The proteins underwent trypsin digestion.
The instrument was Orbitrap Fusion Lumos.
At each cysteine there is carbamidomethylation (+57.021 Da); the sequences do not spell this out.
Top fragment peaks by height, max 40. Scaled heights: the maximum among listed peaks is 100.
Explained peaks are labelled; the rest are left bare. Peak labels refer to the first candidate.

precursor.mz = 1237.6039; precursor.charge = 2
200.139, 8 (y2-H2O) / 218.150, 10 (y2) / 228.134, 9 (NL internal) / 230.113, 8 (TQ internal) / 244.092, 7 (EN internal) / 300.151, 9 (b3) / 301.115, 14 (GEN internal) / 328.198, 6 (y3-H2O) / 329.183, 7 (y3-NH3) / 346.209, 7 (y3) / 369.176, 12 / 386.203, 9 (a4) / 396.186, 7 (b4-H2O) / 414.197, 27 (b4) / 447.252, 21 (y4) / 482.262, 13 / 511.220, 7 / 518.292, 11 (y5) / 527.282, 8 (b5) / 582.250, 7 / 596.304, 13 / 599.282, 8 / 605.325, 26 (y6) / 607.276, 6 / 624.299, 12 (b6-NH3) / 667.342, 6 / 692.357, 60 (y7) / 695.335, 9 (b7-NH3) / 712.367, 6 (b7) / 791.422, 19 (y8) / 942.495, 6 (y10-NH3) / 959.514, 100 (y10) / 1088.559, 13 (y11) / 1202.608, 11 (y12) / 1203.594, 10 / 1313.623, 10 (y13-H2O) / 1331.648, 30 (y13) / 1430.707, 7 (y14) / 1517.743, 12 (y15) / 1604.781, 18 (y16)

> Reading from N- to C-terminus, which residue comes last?
It is lysine (K).

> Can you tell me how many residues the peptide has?
Residue count: 25.

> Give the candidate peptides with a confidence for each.
#1 IGENLNASASSVENEPAVSSATQAK [firm, 99%]

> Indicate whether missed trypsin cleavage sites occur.
None present.

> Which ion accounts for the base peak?
m/z 959.514 is y10: the last 10 residues (PAVSSATQAK), charge 1+.

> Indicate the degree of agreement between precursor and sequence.
0.0 ppm, based on a calculated m/z of 1237.6039.

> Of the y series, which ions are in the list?
y2, y3, y4, y5, y6, y7, y8, y10, y11, y12, y13, y14, y15 and y16.